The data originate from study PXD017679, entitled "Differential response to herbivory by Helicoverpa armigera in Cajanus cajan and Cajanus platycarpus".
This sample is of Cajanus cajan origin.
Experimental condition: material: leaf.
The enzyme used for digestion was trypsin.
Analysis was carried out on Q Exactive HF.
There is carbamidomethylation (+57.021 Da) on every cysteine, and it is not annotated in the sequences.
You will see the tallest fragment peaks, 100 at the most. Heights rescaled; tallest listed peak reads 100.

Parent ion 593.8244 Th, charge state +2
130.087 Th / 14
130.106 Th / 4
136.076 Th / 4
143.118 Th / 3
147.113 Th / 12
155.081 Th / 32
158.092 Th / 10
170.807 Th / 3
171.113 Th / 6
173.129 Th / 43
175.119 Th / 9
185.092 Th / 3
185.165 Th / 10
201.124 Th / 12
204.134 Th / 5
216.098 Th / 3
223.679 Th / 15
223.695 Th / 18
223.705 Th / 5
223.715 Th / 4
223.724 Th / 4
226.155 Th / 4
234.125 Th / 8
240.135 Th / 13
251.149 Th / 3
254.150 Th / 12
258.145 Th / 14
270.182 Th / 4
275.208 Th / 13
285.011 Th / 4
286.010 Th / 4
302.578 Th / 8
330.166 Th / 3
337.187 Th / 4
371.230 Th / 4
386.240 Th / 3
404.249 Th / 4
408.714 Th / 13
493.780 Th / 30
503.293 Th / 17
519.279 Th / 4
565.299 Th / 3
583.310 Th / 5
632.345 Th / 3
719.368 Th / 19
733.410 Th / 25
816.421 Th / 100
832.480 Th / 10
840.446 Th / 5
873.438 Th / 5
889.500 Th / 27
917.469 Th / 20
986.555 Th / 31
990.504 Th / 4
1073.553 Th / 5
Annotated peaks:
175.119	y1 +R
503.293	y4 +SQI
719.368	y6 +SE
816.421	y7 +P
408.714	y7^2
917.469	y8 +T
1073.553	y10 +GV
171.113	b2 +LG
270.182	b3 +V
371.230	b4 +T
158.092	y1-NH3
143.118	a2
240.135	int. GVT-H2O
258.145	int. GVT
Match: LGVTPSESQIR
Match confidence: near certain, 99%
Theoretical neutral mass: 1185.6354 Da
Precursor error: -0.9 ppm
Explained intensity: 36%
Bond coverage: 7 of 10
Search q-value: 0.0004
Stretches of unproven order: S6-E7, S8-I10